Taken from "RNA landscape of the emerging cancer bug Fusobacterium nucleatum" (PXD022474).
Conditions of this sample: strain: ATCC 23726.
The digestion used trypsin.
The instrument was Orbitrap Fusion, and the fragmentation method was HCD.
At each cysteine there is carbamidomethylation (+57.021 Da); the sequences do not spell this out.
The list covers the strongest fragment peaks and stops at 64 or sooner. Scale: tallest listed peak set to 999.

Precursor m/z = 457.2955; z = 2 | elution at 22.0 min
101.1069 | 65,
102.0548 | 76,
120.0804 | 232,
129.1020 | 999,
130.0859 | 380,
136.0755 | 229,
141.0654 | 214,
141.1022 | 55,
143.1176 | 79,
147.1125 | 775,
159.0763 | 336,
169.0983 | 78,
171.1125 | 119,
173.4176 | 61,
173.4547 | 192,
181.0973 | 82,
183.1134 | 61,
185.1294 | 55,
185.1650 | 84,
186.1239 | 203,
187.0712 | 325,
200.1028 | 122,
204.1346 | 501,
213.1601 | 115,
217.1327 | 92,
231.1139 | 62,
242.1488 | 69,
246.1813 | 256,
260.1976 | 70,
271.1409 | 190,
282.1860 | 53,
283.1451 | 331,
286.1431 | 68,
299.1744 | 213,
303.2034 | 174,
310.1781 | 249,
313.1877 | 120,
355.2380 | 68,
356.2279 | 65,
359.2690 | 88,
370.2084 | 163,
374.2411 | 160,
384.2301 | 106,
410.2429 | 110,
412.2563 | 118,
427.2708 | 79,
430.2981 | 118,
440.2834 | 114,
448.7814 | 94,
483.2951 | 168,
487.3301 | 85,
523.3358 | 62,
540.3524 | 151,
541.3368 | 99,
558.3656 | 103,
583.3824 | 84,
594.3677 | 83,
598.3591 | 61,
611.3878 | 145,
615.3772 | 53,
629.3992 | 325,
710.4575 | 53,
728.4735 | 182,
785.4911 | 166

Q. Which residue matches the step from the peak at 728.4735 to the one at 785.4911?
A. The residue matching the gap of 57.0176 is glycine (G), residue mass 57.0215.

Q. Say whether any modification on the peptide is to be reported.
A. Modifications to report: none.

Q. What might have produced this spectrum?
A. KGLQIAVGK (confidence 99%)

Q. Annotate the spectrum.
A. y1 at 147.11, y2 at 204.13, y3 at 303.20, y4 at 374.24, y5 at 487.33, y6 at 615.38, y7 at 728.47, y8 at 785.49, b2 at 186.12, b4 at 427.27, b5 at 540.35, b6 at 611.39, b7 at 710.46, y1-H2O at 129.10, y1-NH3 at 130.09, y6-NH3 at 598.36, y7-NH3²⁺ at 356.23, b2-NH3 at 169.10, b3-NH3 at 282.19, b4-NH3 at 410.24, b6-NH3 at 594.37, a1 at 101.11, parent-NH3²⁺ at 448.78, GLQ internal at 299.17, QIA internal at 313.19, GLQI internal at 412.26

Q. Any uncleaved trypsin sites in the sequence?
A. Missed cleavage count: 1; located after K1.

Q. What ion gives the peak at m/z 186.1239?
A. m/z 186.1239 is assigned as b2, that is, the first 2 residues (KG), charge 1+.

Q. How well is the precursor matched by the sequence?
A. Theory gives m/z 457.2951; the error is then +0.9 ppm.